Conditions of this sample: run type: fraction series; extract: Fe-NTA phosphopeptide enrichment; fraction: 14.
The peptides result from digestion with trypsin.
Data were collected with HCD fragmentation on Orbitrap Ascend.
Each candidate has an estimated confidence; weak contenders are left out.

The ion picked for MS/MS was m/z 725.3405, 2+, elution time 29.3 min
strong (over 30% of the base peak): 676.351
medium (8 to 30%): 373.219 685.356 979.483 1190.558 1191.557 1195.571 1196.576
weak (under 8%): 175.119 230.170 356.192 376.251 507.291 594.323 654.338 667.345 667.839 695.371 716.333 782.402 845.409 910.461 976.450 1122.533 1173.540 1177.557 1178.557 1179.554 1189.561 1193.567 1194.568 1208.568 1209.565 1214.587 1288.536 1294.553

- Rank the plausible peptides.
  [+304.2071]-AMSTSQS[+79.9663]PTR - 99%

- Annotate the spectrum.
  {"y1": 175.119, "y3": 373.219, "b1": 376.251, "b2": 507.291, "b3": 594.323, "b4": 695.371, "b5": 782.402, "b6": 910.461, "y3-NH3": 356.192, "y8-H3PO4": 845.409, "y9-H3PO4": 976.450, "b7-H3PO4": 979.483, "p-H3PO4^2": 676.351, "p-H2O^2": 716.333}

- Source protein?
  Zinc finger protein with KRAB and SCAN domains 8 (ZKSCAN8, Q15776), residues 187 to 196.